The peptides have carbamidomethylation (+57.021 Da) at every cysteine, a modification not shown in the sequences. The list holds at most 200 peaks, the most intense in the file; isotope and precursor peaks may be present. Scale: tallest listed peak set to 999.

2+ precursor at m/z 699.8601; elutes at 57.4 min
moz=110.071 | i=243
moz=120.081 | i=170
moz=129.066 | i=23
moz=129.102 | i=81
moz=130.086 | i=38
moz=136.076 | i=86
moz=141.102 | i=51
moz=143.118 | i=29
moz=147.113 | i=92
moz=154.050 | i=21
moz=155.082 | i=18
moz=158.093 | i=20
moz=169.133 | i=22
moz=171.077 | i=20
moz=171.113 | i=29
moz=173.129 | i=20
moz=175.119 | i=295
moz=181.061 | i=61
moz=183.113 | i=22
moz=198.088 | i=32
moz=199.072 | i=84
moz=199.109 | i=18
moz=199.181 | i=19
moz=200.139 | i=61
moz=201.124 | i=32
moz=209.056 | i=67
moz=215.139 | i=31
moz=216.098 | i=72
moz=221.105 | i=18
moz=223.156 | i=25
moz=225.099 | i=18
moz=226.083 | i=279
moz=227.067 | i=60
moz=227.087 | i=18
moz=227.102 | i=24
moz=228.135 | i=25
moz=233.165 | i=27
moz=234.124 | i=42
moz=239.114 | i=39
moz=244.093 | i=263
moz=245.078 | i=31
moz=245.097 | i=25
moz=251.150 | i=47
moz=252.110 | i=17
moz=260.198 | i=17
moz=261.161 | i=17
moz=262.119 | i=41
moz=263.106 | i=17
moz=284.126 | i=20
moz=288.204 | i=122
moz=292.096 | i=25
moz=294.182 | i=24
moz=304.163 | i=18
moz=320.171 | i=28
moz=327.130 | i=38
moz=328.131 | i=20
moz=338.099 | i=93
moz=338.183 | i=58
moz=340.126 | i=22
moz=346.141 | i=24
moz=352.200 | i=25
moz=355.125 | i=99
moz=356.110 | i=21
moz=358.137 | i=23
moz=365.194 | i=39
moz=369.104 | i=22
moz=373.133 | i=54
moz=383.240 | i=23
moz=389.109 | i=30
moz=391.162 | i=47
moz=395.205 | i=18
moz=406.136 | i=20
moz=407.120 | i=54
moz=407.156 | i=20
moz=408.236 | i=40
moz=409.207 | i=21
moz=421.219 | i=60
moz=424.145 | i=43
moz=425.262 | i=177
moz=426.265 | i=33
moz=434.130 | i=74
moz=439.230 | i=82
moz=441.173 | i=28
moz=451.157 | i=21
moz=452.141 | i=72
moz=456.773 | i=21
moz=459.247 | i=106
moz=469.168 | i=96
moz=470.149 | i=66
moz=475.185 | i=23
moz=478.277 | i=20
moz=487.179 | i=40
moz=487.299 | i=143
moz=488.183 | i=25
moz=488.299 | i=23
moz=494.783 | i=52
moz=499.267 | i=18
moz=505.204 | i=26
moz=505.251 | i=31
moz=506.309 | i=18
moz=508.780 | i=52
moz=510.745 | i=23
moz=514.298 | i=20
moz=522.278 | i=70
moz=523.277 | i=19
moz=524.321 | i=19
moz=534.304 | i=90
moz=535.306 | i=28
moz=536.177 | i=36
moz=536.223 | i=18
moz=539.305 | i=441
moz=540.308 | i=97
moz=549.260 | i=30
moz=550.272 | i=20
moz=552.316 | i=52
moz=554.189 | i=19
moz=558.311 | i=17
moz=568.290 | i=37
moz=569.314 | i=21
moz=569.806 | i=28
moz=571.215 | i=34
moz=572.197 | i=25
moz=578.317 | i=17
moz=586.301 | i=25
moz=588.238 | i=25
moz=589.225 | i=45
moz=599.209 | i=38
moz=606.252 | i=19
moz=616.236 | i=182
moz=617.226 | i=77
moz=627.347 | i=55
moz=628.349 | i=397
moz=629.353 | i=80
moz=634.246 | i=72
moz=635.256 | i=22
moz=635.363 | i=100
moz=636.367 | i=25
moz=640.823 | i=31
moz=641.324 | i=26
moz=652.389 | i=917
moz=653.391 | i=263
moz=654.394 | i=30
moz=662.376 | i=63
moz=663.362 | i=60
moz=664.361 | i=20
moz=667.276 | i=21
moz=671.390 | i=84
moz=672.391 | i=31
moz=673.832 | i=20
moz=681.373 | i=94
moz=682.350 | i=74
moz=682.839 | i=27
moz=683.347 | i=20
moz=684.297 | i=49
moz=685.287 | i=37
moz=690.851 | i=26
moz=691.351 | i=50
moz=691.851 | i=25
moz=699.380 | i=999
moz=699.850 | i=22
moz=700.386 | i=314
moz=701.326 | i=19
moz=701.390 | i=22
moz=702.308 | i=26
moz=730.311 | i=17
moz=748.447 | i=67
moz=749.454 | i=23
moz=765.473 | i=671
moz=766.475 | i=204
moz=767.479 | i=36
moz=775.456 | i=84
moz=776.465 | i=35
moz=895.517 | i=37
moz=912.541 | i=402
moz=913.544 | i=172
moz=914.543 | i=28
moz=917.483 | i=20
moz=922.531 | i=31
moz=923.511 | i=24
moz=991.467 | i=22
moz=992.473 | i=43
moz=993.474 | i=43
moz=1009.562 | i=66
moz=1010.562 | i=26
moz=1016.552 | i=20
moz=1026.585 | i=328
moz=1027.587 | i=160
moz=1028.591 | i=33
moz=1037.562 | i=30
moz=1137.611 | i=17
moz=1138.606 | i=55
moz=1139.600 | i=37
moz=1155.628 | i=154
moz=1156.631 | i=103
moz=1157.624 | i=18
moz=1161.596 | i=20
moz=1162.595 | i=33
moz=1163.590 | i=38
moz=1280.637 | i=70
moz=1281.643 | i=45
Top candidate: ENENFILNHLR, probability 99%
Mods: none | Molecular formula: C61H95N19O19 | Monoisotopic mass: 1397.7052 Da | Explained intensity: 56% | Bonds covered: 9 of 10 | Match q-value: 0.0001 | Protein: Alanine--tRNA ligase (alaS, A0A857DI90) | Residues: 339-349 | Species: Dehalobacter restrictus | Order not shown by the fragments: E1-N2
Peak assignments: y5 at 652.389, y6 at 765.473, y4 at 539.305, y7 at 912.541, y8 at 1026.585, y1 at 175.119, b2-H2O at 226.083, y5 13C at 653.391, b2 at 244.093, immonium H at 110.071, y6 13C at 766.475, b5-H2O at 616.236, y3 at 425.262, y7 13C at 913.544, immonium F at 120.081, y8 13C at 1027.587, y9 at 1155.628, y2 at 288.204, y9 13C at 1156.631, y5-NH3 at 635.363, b3-H2O at 355.125, y4 13C at 540.308, b4-H2O at 469.168, b5-NH3 at 617.226, a2 at 216.098, b5 at 634.246, y4-NH3 at 522.278, y6-NH3 at 748.447, y8-NH3 at 1009.562, b4-NH3 at 470.149, int. LN-CO at 200.139, b2-NH3 at 227.067, y9-NH3 at 1138.606, b3 at 373.133, prec-NH3 2+ at 691.351, int. ENF at 391.162, int. HL at 251.150, int. NF-CO at 234.124, int. NF at 262.119, b4 at 487.179, y3-NH3 at 408.236, int. LNH at 365.194, y7-NH3 at 895.517, y9-NH3 13C at 1139.600, y6 13C2 at 767.479, y3 13C at 426.265, y8 13C2 at 1028.591, y5 13C2 at 654.394, y9-NH3 2+ at 569.806, y7 13C2 at 914.543, int. FI-CO at 233.165, int. NENF at 505.204, prec-H2O 2+ at 690.851, y8-NH3 13C at 1010.562, b4 13C at 488.183, prec-NH3 2+ 13C at 691.851, b2 13C at 245.097, int. HL-CO at 223.156, y5-NH3 13C at 636.367, int. LN at 228.135, y6 2+ at 383.240, int. NEN at 358.137, y6-NH3 13C at 749.454, int. NEN-H2O at 340.126, y9-H2O 2+ at 569.314, y7 2+ at 456.773, b3-NH3 at 356.110, y1-NH3 at 158.093, int. ILNH at 478.277, y4-NH3 13C at 523.277, a5 at 606.252, b2-H2O 13C at 227.087, y9-H2O at 1137.611, y9 2+ at 578.317, int. FI at 261.161, b6-NH3 at 730.311, int. NH at 252.110

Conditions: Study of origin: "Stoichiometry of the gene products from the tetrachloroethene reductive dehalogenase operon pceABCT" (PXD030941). The biological material was derived from Dehalobacter restrictus. The digestion used trypsin. Spectra were recorded on Orbitrap Exploris 480 using HCD fragmentation.